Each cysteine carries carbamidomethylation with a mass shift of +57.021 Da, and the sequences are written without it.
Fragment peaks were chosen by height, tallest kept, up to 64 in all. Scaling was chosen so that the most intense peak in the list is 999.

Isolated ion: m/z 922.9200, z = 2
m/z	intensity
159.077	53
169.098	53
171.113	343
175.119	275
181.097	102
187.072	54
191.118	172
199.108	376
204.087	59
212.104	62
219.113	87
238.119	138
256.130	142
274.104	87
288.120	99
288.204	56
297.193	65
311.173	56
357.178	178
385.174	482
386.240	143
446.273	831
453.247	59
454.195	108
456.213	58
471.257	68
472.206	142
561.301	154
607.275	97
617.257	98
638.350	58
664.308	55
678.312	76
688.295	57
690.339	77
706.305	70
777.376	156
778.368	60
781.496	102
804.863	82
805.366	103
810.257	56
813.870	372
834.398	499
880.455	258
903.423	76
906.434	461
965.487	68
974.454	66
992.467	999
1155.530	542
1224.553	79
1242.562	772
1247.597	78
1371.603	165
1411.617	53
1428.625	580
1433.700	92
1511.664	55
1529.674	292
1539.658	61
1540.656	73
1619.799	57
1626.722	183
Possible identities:
#1 FAPTGESYASGSEDGTIR, 0.99
Modifications: none | Molecular formula: C78H117N21O31 | Monoisotopic mass: 1843.8224 Da | Precursor error: +1.6 ppm | Matched intensity: 76% | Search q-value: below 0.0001 | Order not fixed by the main ion series: F1-A2, A9-S10, G15-T16
Peak identities: int TG (159.077), int AP (169.098), int PT-CO (171.113), y1 (175.119), int PT-H2O (181.097), int GE (187.072), a2 (191.118), int PT (199.108), b2 (219.113), int PTG-H2O (238.119), int PTG (256.130), int GES (274.104), int TGE (288.120), y2 (288.204), int PTGE (385.174), y4 (446.273), int PTGES (472.206), y5 (561.301), y6 (690.339), y14-NH3 2+ (706.305), y7 (777.376), y16-H2O 2+ (804.863), y16-H2O 2+ isotope (805.366), y16 2+ (813.870), y8 (834.398), y9-H2O (903.423), y10-H2O (974.454), y10 (992.467), y11 (1155.530), y12-H2O (1224.553), y12 (1242.562), y13 (1371.603), y14 (1428.625), y15-H2O (1511.664), y15 (1529.674), y16 (1626.722)

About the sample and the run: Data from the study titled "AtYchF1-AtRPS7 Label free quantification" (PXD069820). Derived from Arabidopsis thaliana. The sample: material: whole seedlings; time: 11 days old. The enzyme used for digestion was trypsin. The fragmentation method was HCD, and the measurements were made on Orbitrap Fusion Lumos.